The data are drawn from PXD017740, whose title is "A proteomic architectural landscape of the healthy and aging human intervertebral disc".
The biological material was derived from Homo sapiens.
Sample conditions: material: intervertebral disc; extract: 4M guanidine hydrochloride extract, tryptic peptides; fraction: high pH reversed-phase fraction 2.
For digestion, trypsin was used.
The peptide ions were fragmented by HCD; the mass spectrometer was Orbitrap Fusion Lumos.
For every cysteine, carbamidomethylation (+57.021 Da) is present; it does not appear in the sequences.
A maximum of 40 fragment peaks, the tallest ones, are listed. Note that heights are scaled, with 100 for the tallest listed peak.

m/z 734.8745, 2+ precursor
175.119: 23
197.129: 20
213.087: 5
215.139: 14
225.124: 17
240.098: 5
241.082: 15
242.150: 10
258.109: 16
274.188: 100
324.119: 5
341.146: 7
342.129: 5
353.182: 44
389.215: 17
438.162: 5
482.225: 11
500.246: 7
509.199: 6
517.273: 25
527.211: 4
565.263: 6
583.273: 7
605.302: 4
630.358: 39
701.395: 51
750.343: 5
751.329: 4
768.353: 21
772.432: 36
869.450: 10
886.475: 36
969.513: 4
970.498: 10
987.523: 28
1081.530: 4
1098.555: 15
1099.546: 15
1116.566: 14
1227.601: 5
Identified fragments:
175.12	y1
274.19	y2
389.22	y3
517.27	y4
630.36	y5
701.40	y6
772.43	y7
886.48	y8
987.52	y9
1116.57	y10
225.12	b2
353.18	b3
482.23	b4
583.27	b5
768.35	b7
500.25	y4-NH3
869.45	y8-NH3
969.51	y9-H2O
970.50	y9-NH3
1098.56	y10-H2O
1099.55	y10-NH3
1227.60	y11-NH3
565.26	b5-H2O
750.34	b7-H2O
751.33	b7-NH3
197.13	a2
240.10	internal QE-H2O
242.15	internal LQ
258.11	internal QE
Best hit: E(-h2o)LQETNAALQDVR
Probability: 85%
Alternative assignments: n/a
Modifications: dehydration on E1 | Monoisotopic mass: 1467.7318 Da | Explained intensity: 89% | Backbone bonds with an ion: 11 of 12 | Protein's organism: Homo sapiens | Stretches of unproven order: E1-L2